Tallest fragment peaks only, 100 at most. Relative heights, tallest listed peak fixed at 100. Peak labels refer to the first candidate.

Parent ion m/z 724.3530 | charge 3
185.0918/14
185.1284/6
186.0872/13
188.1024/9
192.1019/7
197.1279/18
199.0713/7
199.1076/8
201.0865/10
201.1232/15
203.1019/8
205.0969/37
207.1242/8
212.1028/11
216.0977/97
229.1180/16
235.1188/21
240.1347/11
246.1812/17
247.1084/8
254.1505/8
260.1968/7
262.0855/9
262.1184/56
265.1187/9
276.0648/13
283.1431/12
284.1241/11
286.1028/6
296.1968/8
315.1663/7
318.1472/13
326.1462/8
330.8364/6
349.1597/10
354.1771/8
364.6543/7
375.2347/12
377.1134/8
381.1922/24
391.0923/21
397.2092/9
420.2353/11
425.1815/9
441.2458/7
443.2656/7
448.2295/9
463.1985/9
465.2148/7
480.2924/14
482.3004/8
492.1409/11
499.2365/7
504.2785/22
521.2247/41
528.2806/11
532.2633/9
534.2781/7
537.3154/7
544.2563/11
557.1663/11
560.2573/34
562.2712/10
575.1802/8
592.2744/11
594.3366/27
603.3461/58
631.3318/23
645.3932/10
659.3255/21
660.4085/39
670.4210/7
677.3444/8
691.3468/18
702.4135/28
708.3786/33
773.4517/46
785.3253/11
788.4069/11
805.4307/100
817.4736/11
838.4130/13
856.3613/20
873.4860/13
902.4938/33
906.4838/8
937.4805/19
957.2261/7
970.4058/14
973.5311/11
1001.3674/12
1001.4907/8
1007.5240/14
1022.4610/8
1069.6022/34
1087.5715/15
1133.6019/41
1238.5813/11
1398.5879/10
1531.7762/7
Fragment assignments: 201.12: a2+; 229.12: b2+; 375.23: y3+; 504.28: y4+; 603.35: y5+; 702.41: y6+; 773.45: y7+; 902.49: y8+; 973.53: y9+; 1087.57: y10+; 1398.59: b14+
Call: LDPPGNSM[Oxidation]QGANAEAVVESLR
Match confidence: probable, 90%
Modifications: oxidation on M8
Formula: C89H147N27O34S
Mass error: +2.2 ppm
Explained intensity: 16%
Cleavages seen: 9 of 20
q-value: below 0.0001
Protein match: Pentapeptide repeat family protein (CT0572, Q8KEW0)
Species: Chlorobaculum tepidum
Residues the ladder does not order: L1-D2, P3-A11, S19-R21

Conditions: The biological source of the sample is Chlorobaculum tepidum TLS. Proteins were cut into peptides with trypsin. Acquired with HCD fragmentation.